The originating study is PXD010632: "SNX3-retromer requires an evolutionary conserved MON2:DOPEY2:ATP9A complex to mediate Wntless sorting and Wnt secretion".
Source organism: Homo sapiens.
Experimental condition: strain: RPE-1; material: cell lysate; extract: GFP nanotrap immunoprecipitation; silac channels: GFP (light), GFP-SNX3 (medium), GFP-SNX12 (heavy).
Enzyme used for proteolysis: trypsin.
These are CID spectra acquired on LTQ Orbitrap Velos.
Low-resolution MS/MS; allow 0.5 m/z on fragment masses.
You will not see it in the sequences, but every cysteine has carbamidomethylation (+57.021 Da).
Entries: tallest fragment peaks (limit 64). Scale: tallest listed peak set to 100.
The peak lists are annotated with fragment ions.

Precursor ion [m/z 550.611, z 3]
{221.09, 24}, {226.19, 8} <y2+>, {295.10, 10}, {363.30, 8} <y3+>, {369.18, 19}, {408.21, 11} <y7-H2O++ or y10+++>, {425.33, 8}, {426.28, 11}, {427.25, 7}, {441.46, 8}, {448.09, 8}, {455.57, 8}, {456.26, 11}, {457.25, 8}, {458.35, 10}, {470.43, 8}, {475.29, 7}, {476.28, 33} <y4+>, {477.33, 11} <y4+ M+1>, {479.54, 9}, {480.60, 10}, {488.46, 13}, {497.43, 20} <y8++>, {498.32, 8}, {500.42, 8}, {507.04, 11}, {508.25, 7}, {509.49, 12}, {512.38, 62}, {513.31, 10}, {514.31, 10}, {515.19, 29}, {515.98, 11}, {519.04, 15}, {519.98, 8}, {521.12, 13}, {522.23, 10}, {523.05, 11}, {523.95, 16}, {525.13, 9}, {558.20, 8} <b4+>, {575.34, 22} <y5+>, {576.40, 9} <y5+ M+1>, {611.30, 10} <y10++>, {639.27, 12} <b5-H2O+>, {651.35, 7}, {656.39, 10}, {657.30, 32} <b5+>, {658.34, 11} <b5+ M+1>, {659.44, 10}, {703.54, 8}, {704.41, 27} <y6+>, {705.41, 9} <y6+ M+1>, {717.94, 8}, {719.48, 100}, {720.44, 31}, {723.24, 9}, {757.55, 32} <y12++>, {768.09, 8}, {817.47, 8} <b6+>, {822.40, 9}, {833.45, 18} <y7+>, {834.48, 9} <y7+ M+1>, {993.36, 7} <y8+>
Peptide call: K[Label:13C(6)15N(2)]YEEVCEEVLHAK[Label:13C(6)15N(2)] (high)
Modified residues: a heavy SILAC label on K1 and a heavy SILAC label on K13
Chemical formula: C59[13C]12H112N14[15N]4O24S
Calculated mass: 1648.8102 Da
Share of listed intensity explained: 33%
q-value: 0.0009
Source protein: Uveal autoantigen with coiled-coil domains and ankyrin repeats (UACA, Q9BZF9)
Location: 1253-1265
Measured neutral mass: 1648.811 Da
Order not shown by the fragments: Y2-E3, A12-K13